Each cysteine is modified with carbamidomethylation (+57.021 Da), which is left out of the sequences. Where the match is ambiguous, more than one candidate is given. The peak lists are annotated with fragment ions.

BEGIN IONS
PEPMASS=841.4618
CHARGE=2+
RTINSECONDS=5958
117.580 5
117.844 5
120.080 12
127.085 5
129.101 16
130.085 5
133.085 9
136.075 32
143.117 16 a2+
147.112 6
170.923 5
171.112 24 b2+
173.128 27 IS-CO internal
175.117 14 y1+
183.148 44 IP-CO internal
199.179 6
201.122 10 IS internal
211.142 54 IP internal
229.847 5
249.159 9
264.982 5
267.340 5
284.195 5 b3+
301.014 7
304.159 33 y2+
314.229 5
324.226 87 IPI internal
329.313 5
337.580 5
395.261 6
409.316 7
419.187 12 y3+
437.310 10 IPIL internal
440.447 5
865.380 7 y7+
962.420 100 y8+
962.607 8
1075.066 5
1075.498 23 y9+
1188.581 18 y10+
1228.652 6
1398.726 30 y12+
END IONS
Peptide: AVIPILIPMISDDER (0.99)
PTMs: none
Formula: C75H128N18O23S
Theoretical neutral mass: 1680.9120 Da
Precursor error: -1.8 ppm
Bond coverage: 9 of 14
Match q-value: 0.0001
Protein: HEAT repeat domain-containing protein (NITMOv2_2409, A0A0K2GD76)
Location: 189-203
Order not shown by the fragments: A1-V2, P4-I5, M9-D12

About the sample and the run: The sample material stems from Nitrospira moscoviensis. Sample conditions: run type: fraction series; strain: M-1; genome: NZ_CP011801.1; material: cells; medium: NOB mineral salts medium with nitrite; setting: membrane bioreactor, steady state; extract: soluble protein fraction, high pH reversed-phase fractionated; fraction: high pH fraction 7. The digestion used trypsin. The measurements were made on Q Exactive.